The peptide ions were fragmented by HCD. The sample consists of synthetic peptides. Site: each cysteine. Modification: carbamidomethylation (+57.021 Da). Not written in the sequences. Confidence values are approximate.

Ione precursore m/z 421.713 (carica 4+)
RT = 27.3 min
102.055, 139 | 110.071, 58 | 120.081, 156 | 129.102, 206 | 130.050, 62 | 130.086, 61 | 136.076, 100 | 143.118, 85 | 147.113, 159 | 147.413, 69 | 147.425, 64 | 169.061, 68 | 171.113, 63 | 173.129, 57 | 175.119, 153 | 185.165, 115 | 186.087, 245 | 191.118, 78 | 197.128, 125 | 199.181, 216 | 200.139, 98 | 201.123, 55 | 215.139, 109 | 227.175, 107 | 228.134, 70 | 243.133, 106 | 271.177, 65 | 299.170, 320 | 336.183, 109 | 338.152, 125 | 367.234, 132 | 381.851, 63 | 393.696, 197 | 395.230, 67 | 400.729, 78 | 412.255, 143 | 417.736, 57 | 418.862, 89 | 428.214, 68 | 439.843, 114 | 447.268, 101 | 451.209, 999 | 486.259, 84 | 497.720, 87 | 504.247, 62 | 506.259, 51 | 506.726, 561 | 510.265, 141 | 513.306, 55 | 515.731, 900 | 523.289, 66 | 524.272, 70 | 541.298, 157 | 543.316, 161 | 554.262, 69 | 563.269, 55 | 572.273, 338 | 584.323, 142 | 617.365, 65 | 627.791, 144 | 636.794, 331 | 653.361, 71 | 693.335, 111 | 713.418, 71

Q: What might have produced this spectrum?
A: ANLIELEDDSHSGKR
Reliability: 0.99
Also possible: none found

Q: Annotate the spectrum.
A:
mz,ion
102.055,immonium E
110.071,immonium H
169.061,b2-NH3+
175.119,y1+
186.087,b2+
199.181,LI-CO internal
200.139,NL-CO internal
215.139,IE-CO internal
227.175,LI internal
228.134,NL internal
243.133,IE internal
271.177,a3+
299.170,b3+
336.183,y6++
381.851,y10+++
393.696,y7++
395.230,b4-NH3+
412.255,b4+
447.268,y4+
451.209,y8++
506.726,y9-H2O++
513.306,a5+
515.731,y9++
523.289,b5-H2O+
524.272,b5-NH3+
541.298,b5+
563.269,y10-H2O++
572.273,y10++
584.323,y5+
627.791,y11-H2O++
636.794,y11++
693.335,y12++